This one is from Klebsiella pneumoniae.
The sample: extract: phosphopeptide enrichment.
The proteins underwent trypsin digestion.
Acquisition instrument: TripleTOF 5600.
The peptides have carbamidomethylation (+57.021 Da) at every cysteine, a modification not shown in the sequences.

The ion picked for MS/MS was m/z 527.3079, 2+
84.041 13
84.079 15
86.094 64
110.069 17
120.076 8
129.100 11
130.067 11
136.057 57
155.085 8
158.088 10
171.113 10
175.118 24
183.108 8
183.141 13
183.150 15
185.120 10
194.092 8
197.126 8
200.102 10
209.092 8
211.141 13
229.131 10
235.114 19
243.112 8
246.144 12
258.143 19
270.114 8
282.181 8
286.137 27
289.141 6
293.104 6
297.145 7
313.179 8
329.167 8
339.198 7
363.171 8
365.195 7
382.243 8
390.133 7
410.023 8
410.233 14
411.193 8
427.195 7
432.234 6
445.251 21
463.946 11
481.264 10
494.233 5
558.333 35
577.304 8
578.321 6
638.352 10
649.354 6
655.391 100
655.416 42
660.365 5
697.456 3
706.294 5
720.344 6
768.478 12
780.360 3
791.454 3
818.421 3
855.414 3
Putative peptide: GDILPLAQAR, 99%
Molecular formula: C46H80N14O14 | Monoisotopic mass: 1052.5978 Da | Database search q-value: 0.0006 | Observed mass: 1052.601 Da | Residues the ladder does not order: G1-I3, A7-A9
Marked peaks: 655.391 y6, 86.094 L/I immonium, 558.333 y5, 286.137 b3, 175.118 y1, 445.251 y4, 258.143 a3, 768.478 y7, 638.352 y6-NH3, 229.131 y2-NH3, 282.181 int. PLA